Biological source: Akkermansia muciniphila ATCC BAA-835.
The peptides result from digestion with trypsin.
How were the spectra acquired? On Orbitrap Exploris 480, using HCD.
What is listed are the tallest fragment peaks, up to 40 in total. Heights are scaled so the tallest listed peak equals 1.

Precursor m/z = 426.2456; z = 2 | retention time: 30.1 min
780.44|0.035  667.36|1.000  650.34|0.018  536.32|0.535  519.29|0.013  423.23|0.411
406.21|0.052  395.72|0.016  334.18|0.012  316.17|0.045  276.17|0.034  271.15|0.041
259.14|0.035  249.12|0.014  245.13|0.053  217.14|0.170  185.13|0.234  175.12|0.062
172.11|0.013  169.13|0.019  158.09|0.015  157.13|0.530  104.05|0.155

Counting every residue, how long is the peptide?
7 amino acid residues.

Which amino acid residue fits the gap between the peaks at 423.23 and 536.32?
The gap is 113.09, which matches leucine or isoleucine (L/I), residue mass 113.08.

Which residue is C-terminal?
R, arginine.

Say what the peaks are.
y5 667.36, y4 536.32, a2 157.13, y3 423.23, b2 185.13, LM-CO internal 217.14, immonium M 104.05, y1 175.12, LM internal 245.13, y3-NH3 406.21, b3 316.17, y6 780.44, y2-NH3 259.14, y2 276.17, y5-NH3 650.34, y1-NH3 158.09, FT internal 249.12, y4-NH3 519.29, y5++ 334.18

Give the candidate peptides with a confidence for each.
ALMIFTR
Probability correct: 99%

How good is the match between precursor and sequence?
The mass error is +3.7 ppm, as the calculated m/z is 426.2440.

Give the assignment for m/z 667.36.
The peak at m/z 667.36 comes from y5, that is, the last 5 residues (MIFTR), charge 1+.

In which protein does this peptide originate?
Type II secretion system protein (Amuc_1584, B2ULL7), residues 78 to 84.